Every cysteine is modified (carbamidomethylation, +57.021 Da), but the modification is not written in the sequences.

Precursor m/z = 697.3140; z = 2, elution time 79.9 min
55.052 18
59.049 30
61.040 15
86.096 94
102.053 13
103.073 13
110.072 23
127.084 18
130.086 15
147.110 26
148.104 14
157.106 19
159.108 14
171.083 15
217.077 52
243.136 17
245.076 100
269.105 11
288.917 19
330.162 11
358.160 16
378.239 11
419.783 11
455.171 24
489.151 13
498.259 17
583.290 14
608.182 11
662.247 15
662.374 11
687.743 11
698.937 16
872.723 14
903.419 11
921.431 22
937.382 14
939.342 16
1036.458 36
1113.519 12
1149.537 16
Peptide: DEIDEFFSTYK, probability 99%
Modified residues: none; Bond coverage: 5 of 10; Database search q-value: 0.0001; From protein: Inorganic pyrophosphatase (ppa, I3R2F0); Taxon: Haloferax mediterranei; Order taken from the database: D1-E2, E5-F7, S8-Y10
Peak labels:
55.052 18 ?
59.049 30 ?
61.040 15 ?
86.096 94 immonium L/I
102.053 13 ?
103.073 13 ?
110.072 23 ?
127.084 18 ?
130.086 15 y1-NH3
147.110 26 y1
148.104 14 ?
157.106 19 ?
159.108 14 ?
171.083 15 ?
217.077 52 ?
243.136 17 ?
245.076 100 b2
269.105 11 ?
288.917 19 ?
330.162 11 a3
358.160 16 b3
378.239 11 ?
419.783 11 ?
455.171 24 b4-H2O
489.151 13 ?
498.259 17 y4
583.290 14 ?
608.182 11 ?
662.247 15 ?
662.374 11 ?
687.743 11 ?
698.937 16 ?
872.723 14 ?
903.419 11 y7-H2O
921.431 22 y7
937.382 14 ?
939.342 16 ?
1036.458 36 y8
1113.519 12 ?
1149.537 16 y9

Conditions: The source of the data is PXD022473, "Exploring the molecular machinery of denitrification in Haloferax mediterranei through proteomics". Sample: Haloferax mediterranei ATCC 33500. Sample conditions: strain: R-4 (ATCC 33500); material: membrane fraction (detergent micelles); genotype: wild type; treatment: anaerobic with 50 mM nitrate (denitrifying); time: 6 days anaerobic incubation; medium: 20% salt water with 0.5% yeast extract; extract: Triton X-100 solubilised membrane proteins; method: reversed-phase peptide LC, positive ESI QTOF, Auto MS/MS. The protease here was trypsin. Fragmentation was done with CID.